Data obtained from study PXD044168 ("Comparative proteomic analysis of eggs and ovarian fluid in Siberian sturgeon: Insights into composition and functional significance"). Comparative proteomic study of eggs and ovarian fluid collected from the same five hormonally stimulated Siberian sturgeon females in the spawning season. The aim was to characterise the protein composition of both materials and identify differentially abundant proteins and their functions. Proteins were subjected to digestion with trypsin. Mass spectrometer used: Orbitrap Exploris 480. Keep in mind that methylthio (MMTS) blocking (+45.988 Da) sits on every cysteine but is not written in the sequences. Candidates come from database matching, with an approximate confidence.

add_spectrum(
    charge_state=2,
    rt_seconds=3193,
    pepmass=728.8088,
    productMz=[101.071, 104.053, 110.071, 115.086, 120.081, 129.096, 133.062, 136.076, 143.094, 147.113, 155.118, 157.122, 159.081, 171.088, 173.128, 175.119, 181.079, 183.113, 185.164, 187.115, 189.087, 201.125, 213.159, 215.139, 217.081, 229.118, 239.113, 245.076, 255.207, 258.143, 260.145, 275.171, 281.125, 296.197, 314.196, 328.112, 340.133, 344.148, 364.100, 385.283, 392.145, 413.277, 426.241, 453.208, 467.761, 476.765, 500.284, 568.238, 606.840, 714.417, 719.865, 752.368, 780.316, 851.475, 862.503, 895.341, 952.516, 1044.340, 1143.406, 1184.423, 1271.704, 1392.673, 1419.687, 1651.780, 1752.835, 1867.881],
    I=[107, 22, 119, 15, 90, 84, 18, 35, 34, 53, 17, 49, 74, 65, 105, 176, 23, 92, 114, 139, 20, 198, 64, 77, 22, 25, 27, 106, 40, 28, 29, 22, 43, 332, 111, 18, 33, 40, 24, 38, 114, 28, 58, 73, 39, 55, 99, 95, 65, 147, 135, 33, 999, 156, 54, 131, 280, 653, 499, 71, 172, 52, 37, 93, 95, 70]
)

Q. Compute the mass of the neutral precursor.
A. 1455.603 Da, from (m/z − 1.00728) × 2.

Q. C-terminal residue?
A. Arginine, i.e. R.

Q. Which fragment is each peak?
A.
imm(Y)	136.076
a2	173.128
y1	175.119
b2-H2O	183.113
int(IV-CO)	185.164
b2	201.125
int(IV)	213.159
int(TI)	215.139
b3-H2O	296.197
int(DPD)	328.112
int(VCD)	364.100
a4	385.283
b4	413.277
y3	453.208
y4	568.238
y6	780.316
y7	895.341
y8	1044.340
y9	1143.406

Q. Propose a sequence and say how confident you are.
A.
* VTIVCDPDDYDR (secure)